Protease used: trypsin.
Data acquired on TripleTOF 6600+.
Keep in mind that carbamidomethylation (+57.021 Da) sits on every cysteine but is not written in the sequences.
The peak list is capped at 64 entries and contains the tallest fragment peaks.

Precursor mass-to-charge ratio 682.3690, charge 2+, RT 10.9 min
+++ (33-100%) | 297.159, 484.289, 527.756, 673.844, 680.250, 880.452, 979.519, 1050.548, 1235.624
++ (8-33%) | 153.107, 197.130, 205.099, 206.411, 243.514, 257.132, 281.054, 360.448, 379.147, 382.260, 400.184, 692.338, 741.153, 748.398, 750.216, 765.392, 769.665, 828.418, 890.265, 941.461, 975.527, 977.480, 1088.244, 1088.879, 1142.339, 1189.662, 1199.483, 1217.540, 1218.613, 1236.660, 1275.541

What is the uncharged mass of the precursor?
In daltons, 1362.723, from (m/z − 1.00728) × 2.

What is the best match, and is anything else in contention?
KGQAVYTNDVIR
ID confidence: very strong

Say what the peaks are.
297.159 -> b3-NH3, 484.289 -> b5, 673.844 -> prec-NH3^2, 748.398 -> b7, 880.452 -> y7, 977.480 -> b9, 979.519 -> y8, 1050.548 -> y9, 1218.613 -> y11-NH3, 1235.624 -> y11

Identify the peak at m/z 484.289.
m/z 484.289 corresponds to b5, i.e. the first 5 residues (KGQAV), charge 1+.

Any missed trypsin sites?
The number of missed sites is 1: after K1.

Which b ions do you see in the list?
b5, b7 and b9.

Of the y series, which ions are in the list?
y7, y8, y9 and y11.